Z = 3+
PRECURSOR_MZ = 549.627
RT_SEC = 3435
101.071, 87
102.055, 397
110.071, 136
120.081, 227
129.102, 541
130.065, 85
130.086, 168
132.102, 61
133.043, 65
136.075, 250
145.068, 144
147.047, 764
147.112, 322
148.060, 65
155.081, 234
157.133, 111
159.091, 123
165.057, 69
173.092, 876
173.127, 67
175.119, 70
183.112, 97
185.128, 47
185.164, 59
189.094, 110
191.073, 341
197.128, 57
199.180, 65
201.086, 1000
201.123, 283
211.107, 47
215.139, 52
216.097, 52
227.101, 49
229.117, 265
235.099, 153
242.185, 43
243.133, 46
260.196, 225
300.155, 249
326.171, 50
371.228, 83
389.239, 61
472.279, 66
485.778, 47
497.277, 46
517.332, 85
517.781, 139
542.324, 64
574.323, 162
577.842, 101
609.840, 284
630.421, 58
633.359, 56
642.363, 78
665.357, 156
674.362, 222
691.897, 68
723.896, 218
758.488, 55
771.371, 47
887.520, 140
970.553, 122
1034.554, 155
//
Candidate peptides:
- AEVEAIM(ox)EQLKELK, secure
Modified residues: oxidation on M7
Residues the ladder does not order: A1-E2, E8-Q9
Peaks accounted for: 147.112 y1, 260.196 y2, 389.239 y3, 517.332 y4, 630.421 y5, 887.520 y7, 1034.554 y8, 517.781 y8++, 574.323 y9++, 609.840 y10++, 674.362 y11++, 723.896 y12++, 201.086 b2, 300.155 b3, 129.102 y1-H2O, 130.086 y1-NH3, 242.185 y2-H2O, 371.228 y3-H2O, 970.553 y8-CH4SO, 485.778 y8-CH4SO++, 542.324 y9-CH4SO++, 577.842 y10-CH4SO++, 642.363 y11-CH4SO++, 665.357 y11-H2O++, 691.897 y12-CH4SO++, 173.092 a2, 157.133 AI-CO internal, 185.128 AI internal, 201.123 EV-CO internal, 211.107 EV-H2O internal, 215.139 EL-CO internal, 229.117 EV internal, 243.133 EL internal, 101.071 imm(Q), 102.055 imm(E)

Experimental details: Source species: Homo sapiens. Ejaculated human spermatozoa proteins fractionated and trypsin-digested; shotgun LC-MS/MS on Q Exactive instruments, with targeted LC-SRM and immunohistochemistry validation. Experimental condition: material: ejaculated spermatozoa. Proteins were digested with trypsin. For these spectra the fragmentation method was HCD.